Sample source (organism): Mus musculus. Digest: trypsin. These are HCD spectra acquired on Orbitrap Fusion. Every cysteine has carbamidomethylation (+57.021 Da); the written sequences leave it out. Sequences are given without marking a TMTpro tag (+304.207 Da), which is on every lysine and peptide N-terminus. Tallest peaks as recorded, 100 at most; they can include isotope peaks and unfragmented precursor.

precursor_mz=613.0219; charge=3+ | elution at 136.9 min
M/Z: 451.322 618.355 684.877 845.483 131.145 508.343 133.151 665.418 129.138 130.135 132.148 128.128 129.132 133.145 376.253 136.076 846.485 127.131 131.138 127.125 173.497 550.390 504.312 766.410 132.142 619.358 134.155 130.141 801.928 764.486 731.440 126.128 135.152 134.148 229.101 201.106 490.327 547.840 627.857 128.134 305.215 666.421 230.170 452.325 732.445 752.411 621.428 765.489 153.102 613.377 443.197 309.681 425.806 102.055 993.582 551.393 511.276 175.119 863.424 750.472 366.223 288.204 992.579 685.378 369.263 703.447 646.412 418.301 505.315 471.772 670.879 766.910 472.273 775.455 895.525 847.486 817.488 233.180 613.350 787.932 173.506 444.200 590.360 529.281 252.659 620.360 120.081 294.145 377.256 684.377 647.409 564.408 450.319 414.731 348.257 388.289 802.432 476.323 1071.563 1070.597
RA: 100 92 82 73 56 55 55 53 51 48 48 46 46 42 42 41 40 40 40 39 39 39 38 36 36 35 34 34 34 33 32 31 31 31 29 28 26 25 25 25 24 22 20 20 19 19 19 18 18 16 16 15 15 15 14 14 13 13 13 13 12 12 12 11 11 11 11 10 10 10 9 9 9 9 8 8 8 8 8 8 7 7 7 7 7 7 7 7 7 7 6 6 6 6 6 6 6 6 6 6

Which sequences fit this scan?
AQNLNPMVDVK 0.99

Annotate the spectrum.
126.128 [reporter ion] | 127.125 [reporter ion] | 127.131 [reporter ion] | 128.128 [reporter ion] | 128.134 [reporter ion] | 129.132 [reporter ion] | 129.138 [reporter ion] | 130.135 [reporter ion] | 130.141 [reporter ion] | 131.138 [reporter ion] | 131.145 [reporter ion] | 132.142 [reporter ion] | 132.148 [reporter ion] | 133.145 [reporter ion] | 133.151 [reporter ion] | 134.148 [reporter ion] | 134.155 [reporter ion] | 135.152 [reporter ion] | 305.215 [tag ion] | 348.257 [a1] | 376.253 [b1] | 377.256 [b1 iso1] | 443.197 [int PMVD] | 444.200 [int PMVD iso1] | 451.322 [y1] | 452.325 [y1 iso1] | 504.312 [b2] | 505.315 [b2 iso1] | 550.390 [y2] | 551.393 [y2 iso1] | 590.360 [a3] | 618.355 [b3] | 619.358 [b3 iso1] | 620.360 [b3 iso2] | 647.409 [y3-H2O] | 665.418 [y3] | 666.421 [y3 iso1] | 703.447 [a4] | 731.440 [b4] | 732.445 [b4 iso1] | 764.486 [y4] | 765.489 [y4 iso1] | 817.488 [a5] | 845.483 [b5] | 846.485 [b5 iso1] | 847.486 [b5 iso2] | 895.525 [y5] | 992.579 [y6] | 993.582 [y6 iso1]

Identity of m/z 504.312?
m/z 504.312 is identified as b2, representing the first 2 residues (AQ), charge 1+.

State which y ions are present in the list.
y1, y2, y3, y4, y5 and y6.

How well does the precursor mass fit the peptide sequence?
A theoretical m/z of 613.0214 puts the error at +0.8 ppm.